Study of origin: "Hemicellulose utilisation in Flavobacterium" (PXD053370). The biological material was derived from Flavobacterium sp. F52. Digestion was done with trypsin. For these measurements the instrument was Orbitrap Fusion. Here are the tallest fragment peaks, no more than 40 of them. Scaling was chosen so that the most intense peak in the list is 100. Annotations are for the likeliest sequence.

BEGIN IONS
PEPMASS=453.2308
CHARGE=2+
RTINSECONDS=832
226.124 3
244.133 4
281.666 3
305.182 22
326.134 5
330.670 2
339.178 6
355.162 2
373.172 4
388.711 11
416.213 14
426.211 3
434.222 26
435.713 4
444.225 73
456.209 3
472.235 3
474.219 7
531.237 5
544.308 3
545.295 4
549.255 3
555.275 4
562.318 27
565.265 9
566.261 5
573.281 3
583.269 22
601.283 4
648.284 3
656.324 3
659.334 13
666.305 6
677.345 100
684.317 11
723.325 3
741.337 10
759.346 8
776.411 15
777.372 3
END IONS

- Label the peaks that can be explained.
  * 305.18 = y3
* 434.22 = y4
* 562.32 = y5
* 281.67 = y5^2
* 677.35 = y6
* 339.18 = y6^2
* 776.41 = y7
* 388.71 = y7^2
* 472.24 = b4
* 601.28 = b5
* 759.35 = b7
* 416.21 = y4-18
* 544.31 = y5-18
* 545.30 = y5-17
* 659.33 = y6-18
* 326.13 = b3-18
* 583.27 = b5-18
* 684.32 = b6-18
* 741.34 = b7-18
* 444.23 = parent-18^2
* 355.16 = int DKE-18
* 373.17 = int DKE
* 474.22 = int DKET

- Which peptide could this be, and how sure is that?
  #1 EVDKETGK - 99%

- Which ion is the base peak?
  The ion observed at m/z 677.345 is y6. It represents the last 6 residues (DKETGK), charge 1+.

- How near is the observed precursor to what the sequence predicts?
  The computed m/z is 453.2324; the error is therefore -3.5 ppm.

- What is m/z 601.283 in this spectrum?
  It is b5 at m/z 601.283: the first 5 residues (EVDKE), charge 1+.

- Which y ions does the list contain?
  y3, y4, y5, y6 and y7.